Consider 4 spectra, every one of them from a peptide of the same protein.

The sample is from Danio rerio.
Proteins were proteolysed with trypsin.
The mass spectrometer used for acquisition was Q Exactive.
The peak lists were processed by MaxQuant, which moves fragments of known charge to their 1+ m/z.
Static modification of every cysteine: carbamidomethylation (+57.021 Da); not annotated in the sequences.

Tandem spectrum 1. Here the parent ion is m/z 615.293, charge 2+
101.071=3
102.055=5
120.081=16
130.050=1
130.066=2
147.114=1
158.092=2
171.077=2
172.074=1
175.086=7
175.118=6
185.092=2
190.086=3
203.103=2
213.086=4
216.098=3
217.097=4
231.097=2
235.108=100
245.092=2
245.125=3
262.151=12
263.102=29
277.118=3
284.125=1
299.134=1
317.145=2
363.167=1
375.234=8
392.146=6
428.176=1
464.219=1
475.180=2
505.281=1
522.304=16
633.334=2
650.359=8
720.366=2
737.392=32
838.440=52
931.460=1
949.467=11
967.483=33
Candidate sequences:
* DFETSQFLSR - 99%
What each peak is:
- 101.071: immonium Q
- 102.055: immonium E
- 120.081: immonium F
- 158.092: y1-NH3
- 175.118: y1
- 203.103: int(ET-CO)
- 213.086: int(ET-H2O)
- 216.098: int(SQ)
- 231.097: int(ET)
- 235.108: a2
- 245.092: b2-H2O
- 245.125: y2-NH3
- 262.151: y2
- 263.102: b2
- 277.118: int(FE)
- 299.134: int(TSQ-H2O)
- 317.145: int(TSQ)
- 363.167: int(SQF)
- 375.234: y3
- 392.146: b3
- 475.180: b4-H2O
- 505.281: y4-NH3
- 522.304: y4
- 633.334: y5-NH3
- 650.359: y5
- 720.366: y6-NH3
- 737.392: y6
- 838.440: y7
- 949.467: y8-H2O
- 967.483: y8

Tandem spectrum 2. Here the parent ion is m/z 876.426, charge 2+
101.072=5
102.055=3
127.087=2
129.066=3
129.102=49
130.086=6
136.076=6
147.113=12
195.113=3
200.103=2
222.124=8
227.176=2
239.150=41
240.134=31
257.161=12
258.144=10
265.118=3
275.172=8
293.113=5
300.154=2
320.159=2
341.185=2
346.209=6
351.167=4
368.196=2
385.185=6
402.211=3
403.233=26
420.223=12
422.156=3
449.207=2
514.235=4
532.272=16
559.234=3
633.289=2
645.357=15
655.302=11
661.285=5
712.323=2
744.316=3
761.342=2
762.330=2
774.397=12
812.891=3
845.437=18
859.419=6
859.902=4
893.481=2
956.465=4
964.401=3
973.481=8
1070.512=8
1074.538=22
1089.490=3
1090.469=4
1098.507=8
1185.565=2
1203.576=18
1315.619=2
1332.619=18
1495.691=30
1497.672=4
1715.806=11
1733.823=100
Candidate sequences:
* QKYEETQAELEGAQK - 99%
What each peak is:
- 101.072: a1
- 102.055: immonium E
- 129.066: int(GA)
- 129.102: y1-H2O
- 130.086: y1-NH3
- 136.076: immonium Y
- 147.113: y1
- 200.103: int(QA)
- 239.150: b2-H2O
- 240.134: b2-NH3
- 257.161: b2
- 258.144: y2-NH3
- 265.118: int(YE-CO)
- 275.172: y2
- 293.113: int(YE)
- 300.154: int(LEG)
- 346.209: y3
- 402.211: b3-H2O
- 403.233: y4
- 420.223: b3
- 422.156: int(YEE)
- 532.272: y5
- 645.357: y6
- 661.285: b5-NH3
- 761.342: b6-H2O
- 762.330: b6-NH3
- 774.397: y7
- 845.437: y8
- 956.465: y9-NH3
- 1074.538: y10
- 1089.490: b9-H2O
- 1090.469: b9-NH3
- 1185.565: y11-H2O
- 1203.576: y11
- 1332.619: y12
- 1495.691: y13

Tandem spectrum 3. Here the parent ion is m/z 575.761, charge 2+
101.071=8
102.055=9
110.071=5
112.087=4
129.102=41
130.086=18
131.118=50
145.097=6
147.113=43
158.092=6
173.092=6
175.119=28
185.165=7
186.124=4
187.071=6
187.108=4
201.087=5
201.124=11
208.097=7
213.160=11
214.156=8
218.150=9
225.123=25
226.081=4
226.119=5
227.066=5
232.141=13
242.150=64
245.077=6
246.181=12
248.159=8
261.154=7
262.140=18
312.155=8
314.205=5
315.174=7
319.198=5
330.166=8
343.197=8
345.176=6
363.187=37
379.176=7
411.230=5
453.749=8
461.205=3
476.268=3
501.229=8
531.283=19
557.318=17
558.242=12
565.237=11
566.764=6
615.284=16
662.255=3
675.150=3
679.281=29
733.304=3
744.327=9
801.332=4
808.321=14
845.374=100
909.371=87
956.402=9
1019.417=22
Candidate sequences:
* LQTENGEM(ox)GR - 99%
What each peak is:
- 101.071: immonium Q
- 102.055: immonium E
- 112.087: immonium R-NH3
- 158.092: y1-NH3
- 175.119: y1
- 214.156: a2
- 225.123: b2-NH3
- 232.141: y2
- 242.150: b2
- 343.197: b3
- 379.176: y3
- 565.237: y5
- 615.284: y6-CH4SO
- 662.255: y6-NH3
- 679.281: y6
- 744.327: y7-CH4SO
- 808.321: y7
- 845.374: y8-CH4SO
- 909.371: y8
- 1019.417: y9-H2O

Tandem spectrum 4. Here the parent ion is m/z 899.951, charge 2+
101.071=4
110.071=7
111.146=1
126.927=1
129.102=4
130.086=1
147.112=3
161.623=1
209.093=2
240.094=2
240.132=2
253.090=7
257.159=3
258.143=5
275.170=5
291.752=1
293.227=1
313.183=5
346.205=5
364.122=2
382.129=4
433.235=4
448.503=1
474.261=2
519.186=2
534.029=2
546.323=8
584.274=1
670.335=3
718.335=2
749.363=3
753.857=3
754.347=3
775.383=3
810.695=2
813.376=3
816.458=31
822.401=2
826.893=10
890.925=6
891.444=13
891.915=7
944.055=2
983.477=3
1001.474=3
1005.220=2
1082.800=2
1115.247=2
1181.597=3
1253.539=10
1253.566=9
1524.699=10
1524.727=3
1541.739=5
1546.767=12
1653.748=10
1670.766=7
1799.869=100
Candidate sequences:
* HDEHVRHINDLSAQK - 99%
What each peak is:
- 101.071: immonium Q
- 110.071: immonium H
- 129.102: y1-H2O
- 130.086: y1-NH3
- 147.112: y1
- 253.090: b2
- 257.159: y2-H2O
- 258.143: y2-NH3
- 275.170: y2
- 346.205: y3
- 364.122: b3-H2O
- 382.129: b3
- 433.235: y4
- 519.186: b4
- 546.323: y5
- 718.335: b12-H2O^2+
- 753.857: b13-H2O^2+
- 754.347: b13-NH3^2+
- 775.383: y7
- 822.401: y14-H2O^2+
- 826.893: b14^2+
- 890.925: precursor-H2O^2+
- 891.444: precursor-NH3^2+
- 1253.566: b10
- 1524.727: b13
- 1546.767: y13

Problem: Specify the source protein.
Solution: Myosin heavy chain, fast skeletal muscle (myhb, F1QVX3).